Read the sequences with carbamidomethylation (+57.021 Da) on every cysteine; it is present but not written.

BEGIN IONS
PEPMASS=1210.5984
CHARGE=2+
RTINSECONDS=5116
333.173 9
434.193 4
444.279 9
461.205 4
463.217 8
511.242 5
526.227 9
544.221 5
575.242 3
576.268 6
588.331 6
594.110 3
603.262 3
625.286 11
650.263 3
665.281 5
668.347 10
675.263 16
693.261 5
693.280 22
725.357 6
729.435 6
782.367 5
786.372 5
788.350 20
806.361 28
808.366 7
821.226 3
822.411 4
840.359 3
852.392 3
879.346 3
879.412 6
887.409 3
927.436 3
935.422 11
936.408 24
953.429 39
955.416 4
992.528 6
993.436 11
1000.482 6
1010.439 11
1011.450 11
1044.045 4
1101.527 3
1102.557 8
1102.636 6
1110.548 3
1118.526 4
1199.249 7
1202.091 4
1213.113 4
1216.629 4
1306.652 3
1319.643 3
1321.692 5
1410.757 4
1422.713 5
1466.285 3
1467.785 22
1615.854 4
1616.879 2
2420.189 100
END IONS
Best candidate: TTMETELFGPVITIYVYEDAK
Reliability: firm, 99%
Lower-ranked matches: nothing close
Modified residues: none; Elemental formula: C111H170N22O36S; Calculated mass: 2419.1869 Da; Precursor mass error: -1.9 ppm; Explained intensity: 58%; Cleavages seen: 10 of 20; Protein match: L-glutamate gamma-semialdehyde dehydrogenase (SAMN05444388_101152, A0A1M5FX64); Protein positions: 420-440; Protein's organism: Flavobacterium johnsoniae; Measured neutral mass: 2419.182 Da; Peptide ends: one end was not made by the enzyme; Residues the ladder does not order: T1-M3, E4-E6, P10-I12, Y15-V16, Y17-E18, D19-K21
Ions assigned: 333.17 y3, 625.29 y5, 665.28 a6, 675.26 b6-H2O, 693.28 b6, 788.35 b7-H2O, 806.36 b7, 887.41 y7, 935.42 b8-H2O, 953.43 b8, 1000.48 y8, 1010.44 b9, 1011.45 b9 iso1, 1044.05 y18++, 1101.53 y9, 1202.09 parent-NH3++, 1319.64 b12, 1410.76 y12, 1467.79 y13, 2420.19 parent

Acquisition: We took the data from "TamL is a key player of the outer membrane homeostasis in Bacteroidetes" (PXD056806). Biological source: Flavobacterium johnsoniae. Experimental condition: medium: CYE medium. The digest was prepared with trypsin. Acquisition was done on timsTOF Pro.